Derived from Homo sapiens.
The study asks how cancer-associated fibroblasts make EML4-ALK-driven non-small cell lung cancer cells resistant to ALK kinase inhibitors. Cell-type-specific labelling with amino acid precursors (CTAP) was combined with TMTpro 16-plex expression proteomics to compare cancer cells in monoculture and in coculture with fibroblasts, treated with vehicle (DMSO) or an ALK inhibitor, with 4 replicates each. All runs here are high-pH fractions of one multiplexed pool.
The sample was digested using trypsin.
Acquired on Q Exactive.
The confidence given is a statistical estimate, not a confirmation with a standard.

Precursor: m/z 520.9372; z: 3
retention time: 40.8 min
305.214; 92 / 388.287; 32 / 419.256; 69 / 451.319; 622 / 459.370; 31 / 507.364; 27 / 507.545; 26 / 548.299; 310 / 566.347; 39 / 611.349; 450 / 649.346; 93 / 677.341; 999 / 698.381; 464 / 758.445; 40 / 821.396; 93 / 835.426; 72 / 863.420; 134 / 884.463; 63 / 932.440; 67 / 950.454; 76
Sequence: [+304.2071]-NEEWSC[+57.0215]K[+304.2071]
How sure: 99%
Elemental formula: C55[13C]14H107N13[15N]4O21S | Monoisotopic mass: 1559.7899 Da | Mass error: -0.1 ppm | Matched intensity: 92% | Source protein: Oxysterol-binding protein-related protein 8 (OSBPL8, Q9BZF1) | Residues: 724-730 | Protein's organism: Homo sapiens | Observed mass: 1559.790 Da
Fragment assignments: 305.214 whole tag | 419.256 b1 | 451.319 y1 | 548.299 b2 | 611.349 y2 | 649.346 a3 | 677.341 b3 | 698.381 y3 | 835.426 a4 | 863.420 b4 | 884.463 y4 | 932.440 b5-H2O | 950.454 b5